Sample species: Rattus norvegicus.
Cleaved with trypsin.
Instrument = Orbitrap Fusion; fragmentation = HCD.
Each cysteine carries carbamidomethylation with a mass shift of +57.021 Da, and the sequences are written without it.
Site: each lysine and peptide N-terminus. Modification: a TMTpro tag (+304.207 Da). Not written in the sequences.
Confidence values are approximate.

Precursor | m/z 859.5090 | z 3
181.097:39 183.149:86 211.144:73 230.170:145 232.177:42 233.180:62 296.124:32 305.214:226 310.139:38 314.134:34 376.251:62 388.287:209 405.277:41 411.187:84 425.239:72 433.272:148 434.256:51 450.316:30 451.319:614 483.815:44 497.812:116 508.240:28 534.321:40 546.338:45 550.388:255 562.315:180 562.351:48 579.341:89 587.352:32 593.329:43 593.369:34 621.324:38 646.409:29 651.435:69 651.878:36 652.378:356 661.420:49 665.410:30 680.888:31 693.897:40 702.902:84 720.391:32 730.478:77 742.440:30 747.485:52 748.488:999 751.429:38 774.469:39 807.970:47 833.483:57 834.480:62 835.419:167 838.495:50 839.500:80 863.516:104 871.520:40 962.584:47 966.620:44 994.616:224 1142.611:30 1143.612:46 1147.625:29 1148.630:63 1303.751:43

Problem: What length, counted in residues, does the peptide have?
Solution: Number of residues: 15.

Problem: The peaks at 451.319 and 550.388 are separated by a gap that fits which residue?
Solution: A gap of 99.069 fits valine (V), residue mass 99.068.

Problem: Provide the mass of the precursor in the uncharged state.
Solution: 2575.505 Da, obtained as 3 × (m/z − 1.00728).

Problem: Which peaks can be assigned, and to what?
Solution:
m/z 451.32: y1 +K
m/z 550.39: y2 +V
m/z 651.44: y3 +T
m/z 748.49: y4 +P
m/z 863.52: y5 +D
m/z 962.58: y6 +V
m/z 433.27: b1 +Q
m/z 562.32: b2 +E
m/z 994.62: b3 +K
m/z 497.81: b3^2
m/z 546.34: b4^2 +P
m/z 1303.75: b6 +PD
m/z 652.38: b6^2
m/z 702.90: b7^2 +T
m/z 751.43: b8^2 +P
m/z 807.97: b9^2 +I
m/z 730.48: y4-18
m/z 693.90: b7-18^2
m/z 405.28: a1
m/z 534.32: a2
m/z 966.62: a3
m/z 183.15: internal-PI-28
m/z 211.14: internal-PI
m/z 296.12: internal-PDT-18
m/z 310.14: internal-PPD
m/z 314.13: internal-PDT
m/z 411.19: internal-PPDT
m/z 425.24: internal-PIVD
m/z 508.24: internal-PPDTP
m/z 562.35: internal-EK
m/z 621.32: internal-PPDTPI
m/z 742.44: internal-KPPD
m/z 305.21: cleaved tag

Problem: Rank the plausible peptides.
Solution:
#1 QEKPPDTPIVDPTVK | 99%

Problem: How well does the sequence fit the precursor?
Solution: Theoretical m/z 859.5087; mass error +0.3 ppm.

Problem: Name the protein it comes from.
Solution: Chromodomain-helicase-DNA-binding protein 5 (Chd5, D3ZD32), residues 669 to 683 (not unique: other genes encoding it, 2).

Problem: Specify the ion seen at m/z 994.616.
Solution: The signal at m/z 994.616 corresponds to b3, namely the first 3 residues (QEK), charge 1+.

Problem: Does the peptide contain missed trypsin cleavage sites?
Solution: Zero missed sites.